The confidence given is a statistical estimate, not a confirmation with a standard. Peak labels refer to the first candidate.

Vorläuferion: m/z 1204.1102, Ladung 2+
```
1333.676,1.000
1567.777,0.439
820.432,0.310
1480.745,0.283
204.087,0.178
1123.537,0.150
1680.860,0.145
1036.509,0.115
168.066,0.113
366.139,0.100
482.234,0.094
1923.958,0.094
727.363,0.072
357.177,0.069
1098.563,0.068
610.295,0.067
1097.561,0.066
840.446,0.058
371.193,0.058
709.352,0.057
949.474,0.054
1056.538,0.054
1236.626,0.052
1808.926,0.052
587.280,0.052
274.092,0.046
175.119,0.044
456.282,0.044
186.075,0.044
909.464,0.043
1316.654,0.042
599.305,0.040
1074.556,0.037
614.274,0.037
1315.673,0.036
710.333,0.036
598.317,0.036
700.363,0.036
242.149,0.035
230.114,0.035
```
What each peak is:
m/z 175.119: y1 +R
m/z 482.234: y4 +GSY
m/z 610.295: y5 +Q
m/z 820.432: y7 +PI
m/z 949.474: y8 +E
m/z 1036.509: y9 +S
m/z 1123.537: y10 +S
m/z 1236.626: y11 +L
m/z 1333.676: y12 +P
m/z 1480.745: y13 +F
m/z 1567.777: y14 +S
m/z 1680.860: y15 +L
m/z 1808.926: y16 +Q
m/z 1923.958: y17 +N[Deamidated]
m/z 371.193: b4
m/z 599.305: b6 +IN[Deamidated]
m/z 727.363: b7 +Q
m/z 840.446: b8 +L
m/z 1074.556: b10 +SF
m/z 1315.673: y12-H2O
m/z 1316.654: y12-NH3
m/z 709.352: b7-H2O
m/z 710.333: b7-NH3
m/z 909.464: b9-H2O
m/z 1056.538: b10-H2O
m/z 242.149: int. QL
m/z 357.177: int. IN[Deamidated]Q
Hits: {"LEAGIN[Deamidated]QLSFPLSSEPIQGSYR": "90%", "LEAGINQ[Deamidated]LSFPLSSEPIQGSYR": "5%"}
The site of the modification is ambiguous.
Elemental formula: C107H167N27O36
Explained intensity: 81%
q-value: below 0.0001
Protein: Pregnancy zone protein (PZP, P20742)
Protein positions: 182-203
Species: Homo sapiens
Neutral mass: 2406.206 Da
Residues whose order the peaks leave open: L1-G4, P16-I17, G19-Y21

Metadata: Species: Homo sapiens. Plasma proteomics of biologic-naive axial spondyloarthritis patients before and during treatment with the TNF inhibitor adalimumab, sampled at baseline, day 3-5, week 2 and week 14. Patients were classified as responders or non-responders by ASAS20 at week 14 to find markers of treatment effect and response. The sample: material: depleted plasma; treatment: adalimumab; clinical group: axial spondyloarthritis, responder. The peptides result from digestion with trypsin. Instrument: Q Exactive HF.